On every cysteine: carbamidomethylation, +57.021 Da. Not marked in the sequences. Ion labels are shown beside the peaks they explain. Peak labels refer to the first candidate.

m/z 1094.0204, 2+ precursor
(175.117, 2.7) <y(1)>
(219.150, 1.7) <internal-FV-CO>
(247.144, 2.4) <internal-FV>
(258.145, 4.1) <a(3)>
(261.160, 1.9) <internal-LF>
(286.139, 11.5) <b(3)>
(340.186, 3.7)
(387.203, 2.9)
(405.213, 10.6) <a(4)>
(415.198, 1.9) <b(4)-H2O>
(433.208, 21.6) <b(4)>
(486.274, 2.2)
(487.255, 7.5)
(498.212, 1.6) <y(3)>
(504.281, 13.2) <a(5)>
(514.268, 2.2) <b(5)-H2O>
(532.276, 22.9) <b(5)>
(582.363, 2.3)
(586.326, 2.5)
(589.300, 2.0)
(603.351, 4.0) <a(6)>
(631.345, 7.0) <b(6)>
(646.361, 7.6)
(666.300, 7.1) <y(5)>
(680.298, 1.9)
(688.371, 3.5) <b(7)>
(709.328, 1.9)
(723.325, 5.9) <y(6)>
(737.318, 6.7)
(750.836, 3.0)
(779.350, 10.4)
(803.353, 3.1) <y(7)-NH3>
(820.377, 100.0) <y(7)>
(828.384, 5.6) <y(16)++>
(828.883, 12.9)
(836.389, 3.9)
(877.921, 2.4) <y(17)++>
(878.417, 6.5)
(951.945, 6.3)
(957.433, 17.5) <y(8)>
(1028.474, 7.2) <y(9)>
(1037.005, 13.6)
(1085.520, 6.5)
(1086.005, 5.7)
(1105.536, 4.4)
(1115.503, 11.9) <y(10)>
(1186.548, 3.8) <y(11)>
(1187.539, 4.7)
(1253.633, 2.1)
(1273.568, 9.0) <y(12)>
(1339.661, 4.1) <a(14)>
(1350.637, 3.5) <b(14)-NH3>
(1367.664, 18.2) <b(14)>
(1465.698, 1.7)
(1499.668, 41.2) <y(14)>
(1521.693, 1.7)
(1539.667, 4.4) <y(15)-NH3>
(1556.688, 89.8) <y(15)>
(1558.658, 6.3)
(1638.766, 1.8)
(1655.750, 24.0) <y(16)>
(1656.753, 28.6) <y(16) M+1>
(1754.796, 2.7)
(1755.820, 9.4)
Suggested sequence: N(deam)GLFVVGPESASAHPGPACYR
Certainty: 0.95
Mods: deamidation on N1
Monoisotopic mass: 2186.0215 Da
Mass error: +2.2 ppm
Protein match: 5-oxoprolinase (SMACR_03136, A0A8S8ZXX1)
Position in protein: 395-415
Protein's organism: Sordaria macrospora

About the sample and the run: Organism: Sordaria macrospora. Recorded for this sample: strain: R19027 (wild type); genotype: wild type; genome: PRJNA391581; material: mycelium; time: 7 days; medium: BMM liquid medium; method: trypsin digestion, pH 8. Protein digestion was performed with trypsin.